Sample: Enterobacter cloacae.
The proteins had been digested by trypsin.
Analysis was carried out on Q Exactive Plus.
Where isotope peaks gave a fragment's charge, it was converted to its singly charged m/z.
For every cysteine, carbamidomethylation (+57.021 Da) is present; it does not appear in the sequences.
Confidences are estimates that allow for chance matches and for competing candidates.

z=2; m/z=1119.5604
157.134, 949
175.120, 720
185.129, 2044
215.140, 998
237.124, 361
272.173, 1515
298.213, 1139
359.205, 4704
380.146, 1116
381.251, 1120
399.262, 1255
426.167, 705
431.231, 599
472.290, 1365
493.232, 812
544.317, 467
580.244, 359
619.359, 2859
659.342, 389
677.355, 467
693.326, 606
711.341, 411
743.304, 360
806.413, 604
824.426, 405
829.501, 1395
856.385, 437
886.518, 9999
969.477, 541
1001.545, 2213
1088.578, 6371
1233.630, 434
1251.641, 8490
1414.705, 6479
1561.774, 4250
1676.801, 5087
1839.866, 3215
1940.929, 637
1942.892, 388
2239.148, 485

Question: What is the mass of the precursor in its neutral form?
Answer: The calculation (m/z − 1.00728) × 2 returns 2237.106 Da.

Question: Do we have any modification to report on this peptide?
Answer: No, none to report.

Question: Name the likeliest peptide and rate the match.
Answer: ALLTYDFYYSDGPIFISPR (confidence 0.99)

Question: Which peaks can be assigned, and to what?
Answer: 157.134 a2; 175.120 y1; 185.129 b2; 215.140 int(LT); 272.173 y2; 298.213 b3; 359.205 y3; 380.146 int(TYD); 381.251 b4-H2O; 399.262 b4; 426.167 int(YDF); 472.290 y4; 493.232 int(LTYD); 544.317 b5-H2O; 619.359 y5; 659.342 b6-H2O; 677.355 b6; 806.413 b7-H2O; 824.426 b7; 829.501 y7; 886.518 y8; 969.477 b8-H2O; 1001.545 y9; 1088.578 y10; 1233.630 y11-H2O; 1251.641 y11; 1414.705 y12; 1561.774 y13; 1676.801 y14; 1839.866 y15; 1940.929 y16

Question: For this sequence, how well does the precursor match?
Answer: Error +0.8 ppm vs. calculated m/z 1119.5595.

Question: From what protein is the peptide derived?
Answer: Immunity MXAN-0049 protein domain-containing protein (HWQ14_21720, A0A7H8UJQ1), residues 52 to 70.

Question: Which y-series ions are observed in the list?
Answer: y1, y2, y3, y4, y5, y7, y8, y9, y10, y11, y12, y13, y14, y15 and y16.